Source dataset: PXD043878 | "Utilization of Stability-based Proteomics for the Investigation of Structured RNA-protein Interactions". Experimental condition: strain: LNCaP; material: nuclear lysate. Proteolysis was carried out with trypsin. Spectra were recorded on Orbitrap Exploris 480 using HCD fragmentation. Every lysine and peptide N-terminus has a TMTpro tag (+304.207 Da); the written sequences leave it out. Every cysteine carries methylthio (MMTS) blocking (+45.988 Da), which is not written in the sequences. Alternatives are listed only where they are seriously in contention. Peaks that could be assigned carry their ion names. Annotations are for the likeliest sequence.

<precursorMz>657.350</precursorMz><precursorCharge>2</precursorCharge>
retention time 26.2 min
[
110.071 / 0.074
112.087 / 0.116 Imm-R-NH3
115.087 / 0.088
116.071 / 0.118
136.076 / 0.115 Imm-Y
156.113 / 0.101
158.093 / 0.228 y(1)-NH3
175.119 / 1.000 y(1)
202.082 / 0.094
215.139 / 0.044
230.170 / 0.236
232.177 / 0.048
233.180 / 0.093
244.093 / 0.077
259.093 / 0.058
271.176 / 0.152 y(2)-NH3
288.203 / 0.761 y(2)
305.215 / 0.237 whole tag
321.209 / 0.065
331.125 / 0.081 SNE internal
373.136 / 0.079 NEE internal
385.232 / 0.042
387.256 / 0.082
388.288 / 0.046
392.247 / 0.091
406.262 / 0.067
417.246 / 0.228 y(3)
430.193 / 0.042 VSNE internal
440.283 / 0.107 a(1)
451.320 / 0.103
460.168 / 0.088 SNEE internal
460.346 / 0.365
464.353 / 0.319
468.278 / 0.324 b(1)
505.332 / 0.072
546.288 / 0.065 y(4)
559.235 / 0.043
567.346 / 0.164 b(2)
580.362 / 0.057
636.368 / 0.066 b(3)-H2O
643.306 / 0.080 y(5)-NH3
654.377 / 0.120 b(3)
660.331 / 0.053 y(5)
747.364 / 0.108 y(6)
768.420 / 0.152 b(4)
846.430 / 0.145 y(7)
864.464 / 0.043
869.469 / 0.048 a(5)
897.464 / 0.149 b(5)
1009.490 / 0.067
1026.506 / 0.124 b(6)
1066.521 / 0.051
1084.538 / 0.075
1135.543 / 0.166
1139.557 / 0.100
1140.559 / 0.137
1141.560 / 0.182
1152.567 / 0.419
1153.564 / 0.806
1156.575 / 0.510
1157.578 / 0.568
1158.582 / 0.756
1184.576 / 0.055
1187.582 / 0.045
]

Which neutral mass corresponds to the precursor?
The value is 1312.685 Da, the product of (m/z − 1.00728) and 2.

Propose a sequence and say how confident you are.
YVSNEELR, probability 0.99

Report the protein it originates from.
Elongation factor 1-gamma (EEF1G, P26641), residues 78 to 85.

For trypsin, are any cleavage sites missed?
The peptide contains none.

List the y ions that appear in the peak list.
y1, y2, y3, y4, y5, y6 and y7.